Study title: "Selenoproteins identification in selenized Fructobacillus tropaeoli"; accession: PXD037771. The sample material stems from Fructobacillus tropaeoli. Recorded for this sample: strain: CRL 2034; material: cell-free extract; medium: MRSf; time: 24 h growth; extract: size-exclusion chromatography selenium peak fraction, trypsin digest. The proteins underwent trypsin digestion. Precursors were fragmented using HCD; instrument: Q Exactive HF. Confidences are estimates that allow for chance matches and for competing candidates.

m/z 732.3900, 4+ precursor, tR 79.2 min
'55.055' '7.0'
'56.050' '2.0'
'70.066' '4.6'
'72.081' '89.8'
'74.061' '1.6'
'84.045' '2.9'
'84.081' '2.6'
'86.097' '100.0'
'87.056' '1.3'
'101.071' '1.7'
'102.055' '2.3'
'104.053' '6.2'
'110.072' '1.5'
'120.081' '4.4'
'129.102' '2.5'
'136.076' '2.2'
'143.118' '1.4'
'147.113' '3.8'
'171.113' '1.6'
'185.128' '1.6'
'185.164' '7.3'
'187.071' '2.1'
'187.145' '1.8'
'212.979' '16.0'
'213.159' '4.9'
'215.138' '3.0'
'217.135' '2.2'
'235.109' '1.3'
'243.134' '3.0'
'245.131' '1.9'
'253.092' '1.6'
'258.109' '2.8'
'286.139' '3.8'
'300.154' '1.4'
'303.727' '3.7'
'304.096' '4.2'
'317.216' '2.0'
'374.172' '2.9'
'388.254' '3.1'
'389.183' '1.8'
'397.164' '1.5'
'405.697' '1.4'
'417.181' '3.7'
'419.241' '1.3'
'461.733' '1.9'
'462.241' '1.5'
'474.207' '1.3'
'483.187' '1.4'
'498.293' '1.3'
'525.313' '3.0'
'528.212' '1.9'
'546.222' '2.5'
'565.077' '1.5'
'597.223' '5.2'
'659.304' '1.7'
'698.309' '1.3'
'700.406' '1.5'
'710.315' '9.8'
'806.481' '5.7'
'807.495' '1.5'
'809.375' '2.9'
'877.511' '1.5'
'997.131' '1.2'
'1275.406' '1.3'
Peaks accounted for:
mz,ion
147.113,y(1)+
74.061,y(1)++
317.216,y(3)+
388.254,y(4)+
525.313,y(5)+
806.481,y(8)+
877.511,y(9)+
253.092,b(2)+
483.187,b(4)+
597.223,b(5)+
710.315,b(6)+
809.375,b(7)+
461.733,b(8)++
129.102,y(1)-H2O+
143.118,int. LG-CO
171.113,int. LG
185.128,int. AL
185.164,int. LV-CO
187.071,int. GE
213.159,int. LV
215.138,int. LE-CO
217.135,int. ML-CO
243.134,int. LE
245.131,int. ML
258.109,int. GEA
286.139,int. LGD
300.154,int. ELG
304.096,int. GDM
374.172,int. MLE
417.181,int. LGDM
419.241,int. PALH
70.066,Imm-P
72.081,Imm-V
84.045,Imm-E-H2O
84.081,Imm-K-NH3
86.097,Imm-L/I
87.056,Imm-N
102.055,Imm-E
104.053,Imm-M
110.072,Imm-H
Candidate sequences:
- DHTENLVLVLGDMLELGEAAPALHAGLK | 0.90
Mods: none
Formula: C129H212N34O41S
Calculated mass: 2925.5270 Da
Error: +1.3 ppm
Explained intensity: 83%
Bond coverage: 12 of 27
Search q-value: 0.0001
Protein match: UDP-N-acetylmuramoyl-tripeptide--D-alanyl-D-alanine ligase (murF, A0ABN9YU68)
Residues: 338-365
Observed mass: 2925.531 Da
Residues whose order the peaks leave open: D1-H2, T3-E4, V9-A19, P21-L23, G26-L27